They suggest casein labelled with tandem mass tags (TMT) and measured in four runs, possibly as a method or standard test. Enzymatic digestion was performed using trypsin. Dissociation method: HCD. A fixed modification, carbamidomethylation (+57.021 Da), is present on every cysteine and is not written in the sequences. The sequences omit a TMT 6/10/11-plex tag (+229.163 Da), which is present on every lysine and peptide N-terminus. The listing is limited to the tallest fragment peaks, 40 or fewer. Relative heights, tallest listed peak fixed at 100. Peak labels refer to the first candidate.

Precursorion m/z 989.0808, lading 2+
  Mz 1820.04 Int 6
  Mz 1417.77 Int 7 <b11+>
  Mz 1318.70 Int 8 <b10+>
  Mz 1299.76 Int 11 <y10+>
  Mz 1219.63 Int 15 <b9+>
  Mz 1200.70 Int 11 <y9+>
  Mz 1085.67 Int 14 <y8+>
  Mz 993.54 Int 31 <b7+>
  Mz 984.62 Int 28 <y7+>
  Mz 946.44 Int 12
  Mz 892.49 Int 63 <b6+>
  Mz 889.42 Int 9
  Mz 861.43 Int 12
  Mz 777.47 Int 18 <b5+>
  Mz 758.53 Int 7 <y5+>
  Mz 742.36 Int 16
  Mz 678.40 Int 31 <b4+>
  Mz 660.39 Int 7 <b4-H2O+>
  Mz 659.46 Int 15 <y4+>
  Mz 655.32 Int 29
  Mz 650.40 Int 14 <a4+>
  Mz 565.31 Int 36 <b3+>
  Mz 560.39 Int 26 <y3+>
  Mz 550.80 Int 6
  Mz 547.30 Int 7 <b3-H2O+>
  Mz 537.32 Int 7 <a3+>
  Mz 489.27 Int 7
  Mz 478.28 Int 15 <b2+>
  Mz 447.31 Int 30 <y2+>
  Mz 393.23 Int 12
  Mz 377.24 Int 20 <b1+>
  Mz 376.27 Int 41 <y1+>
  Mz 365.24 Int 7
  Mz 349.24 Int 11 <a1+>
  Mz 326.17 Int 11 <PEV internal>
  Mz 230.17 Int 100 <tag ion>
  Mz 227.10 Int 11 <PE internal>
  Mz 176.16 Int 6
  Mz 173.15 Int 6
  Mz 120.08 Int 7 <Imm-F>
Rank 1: FTSIVDTPEVVLAK, 99%
Modified residues: only the fixed ones; Precursor error: -6.5 ppm; Intensity explained: 82%; Bonds covered: 12 of 13; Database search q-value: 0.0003; Neutral mass: 1976.147 Da